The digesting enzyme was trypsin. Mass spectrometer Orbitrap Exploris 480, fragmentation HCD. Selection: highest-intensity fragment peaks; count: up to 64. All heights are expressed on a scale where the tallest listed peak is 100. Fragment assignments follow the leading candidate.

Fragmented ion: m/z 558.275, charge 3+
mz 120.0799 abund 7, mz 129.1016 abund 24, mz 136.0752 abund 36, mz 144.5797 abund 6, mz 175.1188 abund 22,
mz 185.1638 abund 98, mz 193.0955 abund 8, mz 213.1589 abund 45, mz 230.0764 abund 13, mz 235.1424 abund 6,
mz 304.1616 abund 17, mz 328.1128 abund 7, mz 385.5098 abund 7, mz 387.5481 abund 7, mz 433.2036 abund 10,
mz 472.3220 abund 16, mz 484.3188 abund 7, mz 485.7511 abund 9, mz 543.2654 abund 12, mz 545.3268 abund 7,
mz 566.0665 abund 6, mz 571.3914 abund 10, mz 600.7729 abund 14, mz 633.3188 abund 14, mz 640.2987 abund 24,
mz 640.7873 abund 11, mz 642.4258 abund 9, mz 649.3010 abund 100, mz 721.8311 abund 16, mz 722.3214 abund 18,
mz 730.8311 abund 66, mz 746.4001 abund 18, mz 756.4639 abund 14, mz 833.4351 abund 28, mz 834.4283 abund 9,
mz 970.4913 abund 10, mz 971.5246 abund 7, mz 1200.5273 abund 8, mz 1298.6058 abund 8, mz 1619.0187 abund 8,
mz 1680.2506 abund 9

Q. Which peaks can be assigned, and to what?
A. 175.1188: y1 +R | 304.1616: y2 +E | 433.2036: y3 +E | 633.3188: y5 +SL | 746.4001: y6 +L | 833.4351: y7 +S | 970.4913: y8 +H | 485.7511: y8^2+ | 543.2654: y9^2+ +D | 1200.5273: y10 +D | 600.7729: y10^2+ | 649.3010: y11^2+ +P | 730.8311: y12^2+ +Y | 213.1589: b2 +IV | 640.2987: y11-H2O^2+ | 640.7873: y11-NH3^2+ | 721.8311: y12-H2O^2+ | 722.3214: y12-NH3^2+ | 185.1638: a2 | 328.1128: int PDD | 136.0752: imm. Y

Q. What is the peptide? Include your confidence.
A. IVYPDDHSLSLEER
How sure: 99%
Could also be: -

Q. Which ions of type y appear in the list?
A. y1, y2, y3, y5, y6, y7, y8, y9, y10, y11 and y12.